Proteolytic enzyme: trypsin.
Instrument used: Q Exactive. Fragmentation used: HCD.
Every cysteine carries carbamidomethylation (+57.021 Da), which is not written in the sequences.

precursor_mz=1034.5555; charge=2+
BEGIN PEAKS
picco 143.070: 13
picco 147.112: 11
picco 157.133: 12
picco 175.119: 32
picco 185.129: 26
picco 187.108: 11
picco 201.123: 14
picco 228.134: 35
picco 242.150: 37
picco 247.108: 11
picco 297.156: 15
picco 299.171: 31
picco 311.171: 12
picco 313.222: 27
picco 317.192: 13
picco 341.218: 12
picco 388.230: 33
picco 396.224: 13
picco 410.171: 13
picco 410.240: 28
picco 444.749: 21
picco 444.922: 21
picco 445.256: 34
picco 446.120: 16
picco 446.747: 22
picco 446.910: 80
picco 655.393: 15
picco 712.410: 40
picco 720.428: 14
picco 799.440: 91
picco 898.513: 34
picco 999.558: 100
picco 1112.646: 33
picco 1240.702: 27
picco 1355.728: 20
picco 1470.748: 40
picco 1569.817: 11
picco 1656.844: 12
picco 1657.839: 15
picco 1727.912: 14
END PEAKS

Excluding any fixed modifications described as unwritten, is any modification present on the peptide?
No, none.

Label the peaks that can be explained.
175.119 -> y1, 317.192 -> y3, 388.230 -> y4, 655.393 -> y7, 712.410 -> y8, 799.440 -> y9, 898.513 -> y10, 999.558 -> y11, 1112.646 -> y12, 1240.702 -> y13, 1355.728 -> y14, 1470.748 -> y15, 1569.817 -> y16, 1656.844 -> y17, 1727.912 -> y18, 185.129 -> b2, 242.150 -> b3, 341.218 -> b4, 157.133 -> a2, 313.222 -> a4, 187.108 -> int(SV), 201.123 -> int(TV), 228.134 -> int(AGV), 299.171 -> int(AGVA), 410.240 -> int(PAVAA), 1657.839 -> y17 iso1

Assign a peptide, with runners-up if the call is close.
IAGVASVDDQITVSGPAVAAAR
Assignment confidence: confident, 99%

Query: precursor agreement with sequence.
With a calculated m/z of 1034.5553, the error comes to +0.2 ppm.

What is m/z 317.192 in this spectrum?
Ion y3 is the peak at m/z 317.192: the last 3 residues (AAR), charge 1+.

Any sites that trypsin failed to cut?
No site was missed.